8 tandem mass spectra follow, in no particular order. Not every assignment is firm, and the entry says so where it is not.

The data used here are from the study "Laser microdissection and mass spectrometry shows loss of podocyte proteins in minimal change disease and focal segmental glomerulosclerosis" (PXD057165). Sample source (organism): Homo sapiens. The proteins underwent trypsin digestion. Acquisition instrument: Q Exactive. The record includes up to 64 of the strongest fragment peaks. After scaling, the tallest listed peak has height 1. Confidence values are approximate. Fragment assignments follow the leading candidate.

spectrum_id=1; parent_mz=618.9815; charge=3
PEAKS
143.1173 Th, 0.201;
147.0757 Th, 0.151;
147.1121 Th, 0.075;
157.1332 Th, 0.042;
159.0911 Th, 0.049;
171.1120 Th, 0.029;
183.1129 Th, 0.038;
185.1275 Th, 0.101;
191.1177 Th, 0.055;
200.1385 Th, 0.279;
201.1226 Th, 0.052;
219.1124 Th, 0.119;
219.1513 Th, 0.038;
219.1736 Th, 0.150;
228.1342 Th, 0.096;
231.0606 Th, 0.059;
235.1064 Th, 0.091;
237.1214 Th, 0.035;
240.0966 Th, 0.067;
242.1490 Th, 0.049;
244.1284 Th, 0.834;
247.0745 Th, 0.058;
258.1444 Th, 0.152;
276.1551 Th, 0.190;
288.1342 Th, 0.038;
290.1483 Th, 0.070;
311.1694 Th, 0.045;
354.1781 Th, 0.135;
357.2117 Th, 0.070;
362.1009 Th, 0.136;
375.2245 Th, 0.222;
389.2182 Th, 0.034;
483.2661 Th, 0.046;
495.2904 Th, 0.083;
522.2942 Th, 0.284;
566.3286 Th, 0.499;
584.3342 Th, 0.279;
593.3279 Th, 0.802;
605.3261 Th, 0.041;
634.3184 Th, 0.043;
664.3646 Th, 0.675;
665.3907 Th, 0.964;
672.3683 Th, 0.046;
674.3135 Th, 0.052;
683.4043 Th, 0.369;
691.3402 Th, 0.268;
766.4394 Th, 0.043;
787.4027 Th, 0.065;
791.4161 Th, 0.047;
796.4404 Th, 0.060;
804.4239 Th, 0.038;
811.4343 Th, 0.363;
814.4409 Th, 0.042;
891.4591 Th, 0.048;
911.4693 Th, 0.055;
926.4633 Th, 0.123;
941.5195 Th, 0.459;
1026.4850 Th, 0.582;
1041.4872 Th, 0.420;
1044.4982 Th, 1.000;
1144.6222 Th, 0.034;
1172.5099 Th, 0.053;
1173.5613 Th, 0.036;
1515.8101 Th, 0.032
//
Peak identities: {"y1": 147.1121, "y2": 276.1551, "y3": 375.2245, "y4": 522.2942, "y5": 593.3279, "y6": 664.3646, "y7": 811.4343, "y8": 926.4633, "y9": 1041.4872, "y10": 1172.5099, "b5": 584.3342, "b6": 683.4043, "b7": 814.4409, "b9": 1044.4982, "y2-H2O": 258.1444, "y3-H2O": 357.2117, "b2-H2O": 240.0966, "b4-H2O": 495.2904, "b5-H2O": 566.3286, "b6-H2O": 665.3907, "b7-H2O": 796.4404, "b8-H2O": 911.4693, "b9-H2O": 1026.4850, "b10-H2O": 1173.5613, "internal AV-CO": 143.1173, "internal AV": 171.1120, "internal FA-CO": 191.1177, "internal FA": 219.1124, "internal DD": 231.0606, "internal QL": 242.1490, "internal MD": 247.0745, "internal FAA": 290.1483, "internal MDD": 362.1009, "internal AAFV": 389.2182}
Likeliest peptide: EQLK[Methyl]AVMDDFAAFVEK (prob. 0.90)
Elemental formula: C84H131N19O26S | Residues whose order the peaks leave open: E1-A5

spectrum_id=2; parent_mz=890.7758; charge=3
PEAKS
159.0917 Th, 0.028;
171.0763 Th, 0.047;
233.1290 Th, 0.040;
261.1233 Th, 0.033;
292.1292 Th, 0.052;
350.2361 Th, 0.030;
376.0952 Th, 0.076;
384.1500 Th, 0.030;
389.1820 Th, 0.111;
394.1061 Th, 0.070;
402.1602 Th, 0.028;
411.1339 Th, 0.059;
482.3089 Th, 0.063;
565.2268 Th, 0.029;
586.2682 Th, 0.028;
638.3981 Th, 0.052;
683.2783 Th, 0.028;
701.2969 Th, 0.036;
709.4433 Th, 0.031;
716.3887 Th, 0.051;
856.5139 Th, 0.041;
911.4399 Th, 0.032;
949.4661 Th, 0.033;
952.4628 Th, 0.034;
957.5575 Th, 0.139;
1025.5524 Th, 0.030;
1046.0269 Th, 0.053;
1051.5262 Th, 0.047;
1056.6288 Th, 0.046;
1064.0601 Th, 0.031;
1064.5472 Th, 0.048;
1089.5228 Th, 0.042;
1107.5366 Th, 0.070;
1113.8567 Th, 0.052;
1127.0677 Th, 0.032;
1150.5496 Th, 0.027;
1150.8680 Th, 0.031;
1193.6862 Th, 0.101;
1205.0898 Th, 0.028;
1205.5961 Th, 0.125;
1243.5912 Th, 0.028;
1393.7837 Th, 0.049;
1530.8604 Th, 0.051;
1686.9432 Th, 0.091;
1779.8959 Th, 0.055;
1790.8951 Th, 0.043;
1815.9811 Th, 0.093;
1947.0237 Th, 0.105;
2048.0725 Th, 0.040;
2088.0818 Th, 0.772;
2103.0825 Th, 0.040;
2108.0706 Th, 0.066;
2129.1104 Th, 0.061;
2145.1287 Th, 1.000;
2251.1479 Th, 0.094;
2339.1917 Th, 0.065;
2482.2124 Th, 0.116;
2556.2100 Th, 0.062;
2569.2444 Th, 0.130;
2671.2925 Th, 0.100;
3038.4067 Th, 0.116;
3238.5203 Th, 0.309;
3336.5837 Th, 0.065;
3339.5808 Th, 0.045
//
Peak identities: {"y6": 683.2783, "y18": 2088.0818, "y19": 2251.1479, "b5-H2O": 402.1602, "b6-H2O": 565.2268}
Likeliest peptide: SSGTSYPDVLKC[Carbamidomethyl]LK[Carbamidomethyl]APILSDSSC[Carbamidomethyl]K (prob. 0.20); or SSGTSYPDVLK[Carbamidomethyl]C[Carbamidomethyl]LKAPILSDSSC[Carbamidomethyl]K (prob. 0.15)
The doubt is over which residue is modified.

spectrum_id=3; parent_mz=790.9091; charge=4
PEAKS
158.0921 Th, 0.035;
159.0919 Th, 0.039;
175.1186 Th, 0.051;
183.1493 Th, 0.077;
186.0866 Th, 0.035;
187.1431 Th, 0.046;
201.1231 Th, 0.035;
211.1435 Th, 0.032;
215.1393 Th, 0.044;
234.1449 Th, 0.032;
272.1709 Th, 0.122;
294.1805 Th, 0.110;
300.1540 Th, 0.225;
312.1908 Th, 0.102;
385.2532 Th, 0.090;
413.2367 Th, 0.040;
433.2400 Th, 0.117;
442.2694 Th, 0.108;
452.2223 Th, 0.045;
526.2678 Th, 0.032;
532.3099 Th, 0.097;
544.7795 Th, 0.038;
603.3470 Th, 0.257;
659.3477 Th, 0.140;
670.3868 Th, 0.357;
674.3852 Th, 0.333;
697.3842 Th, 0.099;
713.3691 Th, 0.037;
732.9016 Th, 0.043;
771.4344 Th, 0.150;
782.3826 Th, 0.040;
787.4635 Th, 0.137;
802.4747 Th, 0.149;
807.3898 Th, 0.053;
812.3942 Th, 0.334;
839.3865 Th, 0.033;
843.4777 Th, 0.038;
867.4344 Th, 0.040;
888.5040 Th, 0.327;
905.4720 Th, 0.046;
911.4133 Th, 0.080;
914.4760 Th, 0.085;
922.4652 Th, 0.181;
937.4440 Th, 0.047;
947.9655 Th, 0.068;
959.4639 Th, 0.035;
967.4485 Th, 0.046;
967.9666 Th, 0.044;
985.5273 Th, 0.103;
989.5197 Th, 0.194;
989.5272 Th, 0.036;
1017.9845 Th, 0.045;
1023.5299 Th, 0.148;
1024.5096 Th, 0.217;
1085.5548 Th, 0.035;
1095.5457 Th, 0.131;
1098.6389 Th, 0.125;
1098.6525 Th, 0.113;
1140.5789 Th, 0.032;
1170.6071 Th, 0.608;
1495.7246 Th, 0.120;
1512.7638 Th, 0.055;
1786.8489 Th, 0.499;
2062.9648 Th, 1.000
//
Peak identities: {"y2": 234.1449, "y5": 433.2400, "y6": 532.3099, "y7": 603.3470, "y8": 674.3852, "y9": 787.4635, "y10": 888.5040, "y12": 1098.6525, "b14": 1495.7246, "b15²⁺": 812.3942, "b16": 1786.8489, "b17²⁺": 967.4485, "b18": 2062.9648, "y19-H2O²⁺": 989.5197, "internal PL-CO": 183.1493, "internal LT-CO": 187.1431, "internal PL": 211.1435, "internal LT": 215.1393, "internal PLT-H2O": 294.1805, "internal PLT": 312.1908}
Likeliest peptide: [Carbamidomethyl]-AEASQLGHKVSQMAQYFEPLTLAAVGAASK (prob. 0.25); or AEASQLGH[Carbamidomethyl]KVSQMAQYFEPLTLAAVGAASK (prob. 0.05)
The doubt is over which residue is modified.

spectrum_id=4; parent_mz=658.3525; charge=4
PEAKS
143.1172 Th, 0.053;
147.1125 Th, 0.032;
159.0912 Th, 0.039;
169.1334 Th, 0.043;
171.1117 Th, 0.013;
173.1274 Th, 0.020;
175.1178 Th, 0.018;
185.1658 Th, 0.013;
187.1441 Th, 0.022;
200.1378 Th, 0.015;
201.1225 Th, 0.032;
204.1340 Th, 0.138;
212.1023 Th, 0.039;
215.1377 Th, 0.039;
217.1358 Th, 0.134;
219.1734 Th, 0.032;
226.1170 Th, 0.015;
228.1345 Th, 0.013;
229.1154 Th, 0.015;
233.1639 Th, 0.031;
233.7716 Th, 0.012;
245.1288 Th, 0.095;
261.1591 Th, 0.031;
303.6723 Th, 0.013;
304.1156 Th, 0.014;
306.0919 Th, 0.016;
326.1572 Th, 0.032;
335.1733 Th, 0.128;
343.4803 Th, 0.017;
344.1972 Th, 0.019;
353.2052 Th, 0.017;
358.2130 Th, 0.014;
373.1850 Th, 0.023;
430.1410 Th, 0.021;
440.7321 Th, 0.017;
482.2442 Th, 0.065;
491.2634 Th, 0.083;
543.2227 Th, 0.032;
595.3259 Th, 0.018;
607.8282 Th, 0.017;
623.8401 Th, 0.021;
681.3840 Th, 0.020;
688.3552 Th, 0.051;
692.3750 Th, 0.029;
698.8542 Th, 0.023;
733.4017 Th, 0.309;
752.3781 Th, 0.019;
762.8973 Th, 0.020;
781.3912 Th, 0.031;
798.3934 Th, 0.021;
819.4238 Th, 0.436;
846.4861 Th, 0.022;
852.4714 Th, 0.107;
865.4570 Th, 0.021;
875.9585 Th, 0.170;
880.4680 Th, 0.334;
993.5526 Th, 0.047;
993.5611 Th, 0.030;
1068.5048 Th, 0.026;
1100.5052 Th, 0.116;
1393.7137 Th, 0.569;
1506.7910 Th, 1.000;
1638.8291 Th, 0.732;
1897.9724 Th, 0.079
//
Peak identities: {"y1": 147.1125, "y2": 204.1340, "y3": 335.1733, "y4": 482.2442, "y5": 595.3259, "y6": 692.3750, "y12": 1393.7137, "y13": 1506.7910, "y14²⁺": 819.4238, "y15²⁺": 875.9585, "y16": 1897.9724, "b6": 733.4017, "b7": 880.4680, "b7²⁺": 440.7321, "b8": 993.5526, "y11-H2O²⁺": 623.8401, "y12-H2O²⁺": 688.3552, "b3-NH3": 373.1850, "a7": 852.4714, "internal FL-CO": 233.1639, "internal PF": 245.1288, "internal FL": 261.1591, "internal PFV": 344.1972, "internal LMI": 358.2130, "internal PFVF": 491.2634}
Likeliest peptide: FNKPFVFLMIEQNTK[Methyl]SPLFMGK (prob. 0.70); or FNKPFVFLMIE[Methyl]QNTKSPLFMGK (prob. 0.15)
The doubt is over which residue is modified.

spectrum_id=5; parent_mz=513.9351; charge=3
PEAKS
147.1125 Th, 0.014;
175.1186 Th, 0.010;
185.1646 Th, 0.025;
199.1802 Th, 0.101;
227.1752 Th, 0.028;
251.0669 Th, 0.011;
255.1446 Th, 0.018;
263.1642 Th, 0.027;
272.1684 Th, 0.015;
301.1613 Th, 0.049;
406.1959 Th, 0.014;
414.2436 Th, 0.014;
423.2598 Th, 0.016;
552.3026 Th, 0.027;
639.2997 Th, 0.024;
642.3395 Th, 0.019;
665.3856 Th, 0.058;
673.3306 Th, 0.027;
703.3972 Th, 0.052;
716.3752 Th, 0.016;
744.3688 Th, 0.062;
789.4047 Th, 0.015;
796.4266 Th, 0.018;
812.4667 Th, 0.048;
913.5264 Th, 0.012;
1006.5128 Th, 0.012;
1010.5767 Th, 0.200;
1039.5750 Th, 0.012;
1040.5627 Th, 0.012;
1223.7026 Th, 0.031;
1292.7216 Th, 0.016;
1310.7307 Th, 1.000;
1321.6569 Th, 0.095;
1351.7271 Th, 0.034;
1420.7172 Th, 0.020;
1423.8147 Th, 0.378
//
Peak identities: {"y1": 147.1125, "y3": 423.2598, "y4": 552.3026, "y5": 665.3856, "y6": 796.4266, "y11": 1351.7271, "b6": 673.3306, "b7": 744.3688, "a7": 716.3752}
Likeliest peptide: GMLK[Methyl]DNAMLEYLK (prob. 0.30); or GMLKD[Methyl]NAMLEYLK (prob. 0.05)
The doubt is over which residue is modified.

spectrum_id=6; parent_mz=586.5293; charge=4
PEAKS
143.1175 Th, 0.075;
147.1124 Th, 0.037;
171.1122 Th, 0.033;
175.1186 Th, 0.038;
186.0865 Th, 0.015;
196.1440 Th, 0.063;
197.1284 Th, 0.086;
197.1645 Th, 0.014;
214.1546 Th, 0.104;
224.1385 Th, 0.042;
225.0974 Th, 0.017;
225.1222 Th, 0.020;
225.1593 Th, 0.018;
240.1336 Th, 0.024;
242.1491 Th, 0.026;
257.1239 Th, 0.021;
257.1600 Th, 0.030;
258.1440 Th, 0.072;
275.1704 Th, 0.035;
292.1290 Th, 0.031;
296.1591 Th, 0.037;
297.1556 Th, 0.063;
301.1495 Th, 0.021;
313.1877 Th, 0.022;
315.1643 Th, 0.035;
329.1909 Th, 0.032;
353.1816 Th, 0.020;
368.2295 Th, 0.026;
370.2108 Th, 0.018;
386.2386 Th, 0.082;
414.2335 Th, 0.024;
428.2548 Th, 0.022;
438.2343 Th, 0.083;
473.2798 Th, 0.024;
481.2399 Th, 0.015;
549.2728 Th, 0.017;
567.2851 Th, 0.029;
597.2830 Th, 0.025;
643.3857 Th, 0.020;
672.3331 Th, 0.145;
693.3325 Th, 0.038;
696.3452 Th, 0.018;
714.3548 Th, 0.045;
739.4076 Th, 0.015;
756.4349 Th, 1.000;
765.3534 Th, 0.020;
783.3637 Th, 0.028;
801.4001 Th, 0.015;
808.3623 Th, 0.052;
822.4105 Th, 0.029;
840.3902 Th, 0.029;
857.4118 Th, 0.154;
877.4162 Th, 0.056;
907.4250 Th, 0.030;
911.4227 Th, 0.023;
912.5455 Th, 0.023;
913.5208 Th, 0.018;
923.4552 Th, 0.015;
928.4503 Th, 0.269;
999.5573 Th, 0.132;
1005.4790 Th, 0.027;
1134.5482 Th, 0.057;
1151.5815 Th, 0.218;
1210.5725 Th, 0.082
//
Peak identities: {"y1": 175.1186, "y5": 693.3325, "y6": 808.3623, "y7": 907.4250, "y15²⁺": 923.4552, "b2": 225.0974, "b10": 1210.5725, "b10-NH3²⁺": 597.2830}
Likeliest peptide: HSVC[Propionamide]INGKWNPEVDC[Carbamidomethyl]TEKR (prob. 0.35)

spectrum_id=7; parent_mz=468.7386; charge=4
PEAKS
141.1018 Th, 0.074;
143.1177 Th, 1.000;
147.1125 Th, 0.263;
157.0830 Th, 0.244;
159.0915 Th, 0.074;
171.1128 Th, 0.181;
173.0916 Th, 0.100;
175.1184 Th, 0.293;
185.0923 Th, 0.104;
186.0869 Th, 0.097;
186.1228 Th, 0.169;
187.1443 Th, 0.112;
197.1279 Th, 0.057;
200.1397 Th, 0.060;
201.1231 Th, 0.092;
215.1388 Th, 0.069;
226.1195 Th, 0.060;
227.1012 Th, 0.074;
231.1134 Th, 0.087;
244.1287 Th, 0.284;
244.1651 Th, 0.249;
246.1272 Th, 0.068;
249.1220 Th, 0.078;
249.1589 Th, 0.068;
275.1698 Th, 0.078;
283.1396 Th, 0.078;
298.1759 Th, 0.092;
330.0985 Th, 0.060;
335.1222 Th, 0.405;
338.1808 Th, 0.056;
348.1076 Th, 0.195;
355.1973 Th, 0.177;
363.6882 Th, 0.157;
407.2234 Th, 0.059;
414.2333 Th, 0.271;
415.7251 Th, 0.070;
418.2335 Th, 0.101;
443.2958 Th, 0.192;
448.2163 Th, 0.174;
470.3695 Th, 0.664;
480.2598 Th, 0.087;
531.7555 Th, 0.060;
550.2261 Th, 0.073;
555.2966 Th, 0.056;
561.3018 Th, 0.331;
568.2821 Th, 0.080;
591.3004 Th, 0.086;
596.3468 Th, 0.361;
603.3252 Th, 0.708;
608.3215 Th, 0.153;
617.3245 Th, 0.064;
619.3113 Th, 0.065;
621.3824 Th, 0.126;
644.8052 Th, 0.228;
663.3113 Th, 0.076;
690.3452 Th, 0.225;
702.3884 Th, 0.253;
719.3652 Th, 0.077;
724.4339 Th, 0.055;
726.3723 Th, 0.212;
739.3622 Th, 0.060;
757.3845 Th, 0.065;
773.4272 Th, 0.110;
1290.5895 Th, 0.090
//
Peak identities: {"y1": 147.1125, "y2": 244.1651, "y4": 443.2958, "y5": 603.3252, "y6": 702.3884, "y7": 773.4272, "y9²⁺": 531.7555, "y11²⁺": 644.8052, "b2": 171.1128, "a2": 143.1177, "a3": 200.1397, "internal GDKL": 414.2333}
Likeliest peptide: AVGDKLPEC[Carbamidomethyl]EAVC[Carbamidomethyl]GK[Methyl]PK (prob. 0.85)
Elemental formula: C79H134N22O26S2 | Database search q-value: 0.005 | Residues whose order the peaks leave open: A1-V2, G3-L6, P7-E8, C9-E10, G14-K15

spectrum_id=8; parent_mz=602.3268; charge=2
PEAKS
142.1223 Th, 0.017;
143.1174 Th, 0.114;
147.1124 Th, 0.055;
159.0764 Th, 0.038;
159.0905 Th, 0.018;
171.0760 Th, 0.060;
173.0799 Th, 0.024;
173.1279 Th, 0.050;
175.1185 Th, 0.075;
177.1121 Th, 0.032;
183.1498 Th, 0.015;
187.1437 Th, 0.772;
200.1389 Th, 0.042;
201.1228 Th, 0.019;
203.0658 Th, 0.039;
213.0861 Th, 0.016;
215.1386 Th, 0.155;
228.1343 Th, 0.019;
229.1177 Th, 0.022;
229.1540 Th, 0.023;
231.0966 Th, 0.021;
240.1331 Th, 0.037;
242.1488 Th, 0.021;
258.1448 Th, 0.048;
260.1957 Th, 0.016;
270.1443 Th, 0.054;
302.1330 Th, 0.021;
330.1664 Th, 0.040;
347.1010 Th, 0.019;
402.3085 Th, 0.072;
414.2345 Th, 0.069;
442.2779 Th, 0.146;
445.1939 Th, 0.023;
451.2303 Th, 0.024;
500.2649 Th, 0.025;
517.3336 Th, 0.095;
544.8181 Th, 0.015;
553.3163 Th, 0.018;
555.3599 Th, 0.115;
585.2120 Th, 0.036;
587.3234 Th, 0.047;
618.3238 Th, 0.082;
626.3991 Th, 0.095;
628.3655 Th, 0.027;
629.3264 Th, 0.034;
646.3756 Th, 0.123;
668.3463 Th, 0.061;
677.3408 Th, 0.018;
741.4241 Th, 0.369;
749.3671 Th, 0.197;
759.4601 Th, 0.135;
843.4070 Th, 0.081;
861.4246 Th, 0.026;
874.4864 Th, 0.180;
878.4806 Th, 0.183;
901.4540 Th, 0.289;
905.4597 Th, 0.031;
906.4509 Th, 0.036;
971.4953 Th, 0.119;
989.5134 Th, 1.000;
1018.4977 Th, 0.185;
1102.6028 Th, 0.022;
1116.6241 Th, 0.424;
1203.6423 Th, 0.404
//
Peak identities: {"y1": 147.1124, "y2": 260.1957, "y3": 402.3085, "y4": 517.3336, "y5": 646.3756, "y6": 759.4601, "y7": 874.4864, "y8": 989.5134, "y9": 1102.6028, "b2": 215.1386, "b3": 330.1664, "b4": 445.1939, "y5-H2O": 628.3655, "y8-H2O": 971.4953, "a2": 187.1437, "precursor": 1203.6423, "internal ID-CO": 201.1228, "internal ID": 229.1177, "internal DK[Methyl]": 258.1448}
Likeliest peptide: TIDDLEDK[Methyl]LK (prob. 0.90)
Elemental formula: C52H90N12O20 | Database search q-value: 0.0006 | Residues whose order the peaks leave open: none